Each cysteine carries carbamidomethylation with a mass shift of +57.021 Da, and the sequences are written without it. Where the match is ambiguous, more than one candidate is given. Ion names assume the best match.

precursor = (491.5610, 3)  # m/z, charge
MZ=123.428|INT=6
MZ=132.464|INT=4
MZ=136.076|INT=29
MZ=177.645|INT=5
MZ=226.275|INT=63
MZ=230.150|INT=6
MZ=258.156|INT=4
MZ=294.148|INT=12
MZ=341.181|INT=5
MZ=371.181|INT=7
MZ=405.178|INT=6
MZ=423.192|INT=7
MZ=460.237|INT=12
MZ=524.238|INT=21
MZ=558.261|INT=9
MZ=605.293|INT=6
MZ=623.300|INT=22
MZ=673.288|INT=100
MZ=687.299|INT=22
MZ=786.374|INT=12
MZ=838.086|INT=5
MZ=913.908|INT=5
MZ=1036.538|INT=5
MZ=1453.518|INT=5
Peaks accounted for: imm Y = 136.076, y2-64 = 230.150, b2 = 258.156, y2 = 294.148, y3-18 = 405.178, y3 = 423.192, y4-64 = 460.237, y4 = 524.238, b5 = 558.261, y5-64 = 623.300, b6 = 673.288, y5 = 687.299, b7 = 786.374
Peptide matches:
1. TREGNDLYTEM[Oxidation]K - confident, 99%
Mods: oxidation on M11 | Elemental formula: C60H97N17O24S | Calculated monoisotopic mass: 1471.6613 Da | Precursor mass error: -0.1 ppm | Share of listed intensity explained: 69% | Bonds covered: 7 of 11 | Observed mass: 1471.661 Da | Residues the ladder does not order: T1-R2, E3-N5, M11-K12

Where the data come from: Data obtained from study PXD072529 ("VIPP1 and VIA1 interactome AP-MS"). Species listed for the study: Synechocystis sp. PCC 6803 and Chlamydomonas reinhardtii. Sample conditions: extract: co-immunoprecipitation eluate, in-gel trypsin digest. enzyme=trypsin. Fragmentation used: HCD.